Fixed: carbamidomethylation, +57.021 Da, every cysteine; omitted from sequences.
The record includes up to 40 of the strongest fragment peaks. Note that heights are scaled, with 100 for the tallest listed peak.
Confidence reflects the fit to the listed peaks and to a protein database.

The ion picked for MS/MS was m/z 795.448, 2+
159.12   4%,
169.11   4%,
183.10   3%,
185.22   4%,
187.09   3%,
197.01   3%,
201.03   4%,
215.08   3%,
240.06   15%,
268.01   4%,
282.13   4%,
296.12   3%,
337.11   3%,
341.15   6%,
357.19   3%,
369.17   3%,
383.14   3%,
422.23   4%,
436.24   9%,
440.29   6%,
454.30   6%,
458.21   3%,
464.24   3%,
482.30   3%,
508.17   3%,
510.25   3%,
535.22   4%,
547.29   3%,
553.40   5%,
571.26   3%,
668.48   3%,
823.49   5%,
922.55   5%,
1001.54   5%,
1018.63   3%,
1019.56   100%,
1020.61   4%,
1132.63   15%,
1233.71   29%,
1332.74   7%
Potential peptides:
- ASVVTLPVYLNFTR(+10.01) (99%)
Modifications: a heavy SILAC label on R14; Molecular formula: C68[13C]6H118N14[15N]4O20; Matched intensity: 73%; Bonds covered: 9 of 13; From protein: Cytoplasmic dynein 1 heavy chain 1 (DYNC1H1, Q14204); Protein positions: 4602-4615; Protein's organism: Homo sapiens
Labelled peaks: 1019.56 is y8, 1233.71 is y10, 1132.63 is y9, 240.06 is b3-H2O, 1332.74 is y11, 440.29 is b5-H2O, 823.49 is y6, 1001.54 is y8-H2O, 553.40 is b6-H2O, 922.55 is y7, 159.12 is b2, 1020.61 is y8 M+1, 185.22 is y1, 510.25 is y8^2, 547.29 is y4, 458.21 is b5, 357.19 is b4, 668.48 is b7, 571.26 is b6

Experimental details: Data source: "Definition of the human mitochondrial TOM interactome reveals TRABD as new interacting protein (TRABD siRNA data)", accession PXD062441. The analysed material came from Homo sapiens. Enzyme: trypsin. Setup: Orbitrap Ascend, HCD. Low-resolution MS/MS; allow 0.5 m/z on fragment masses.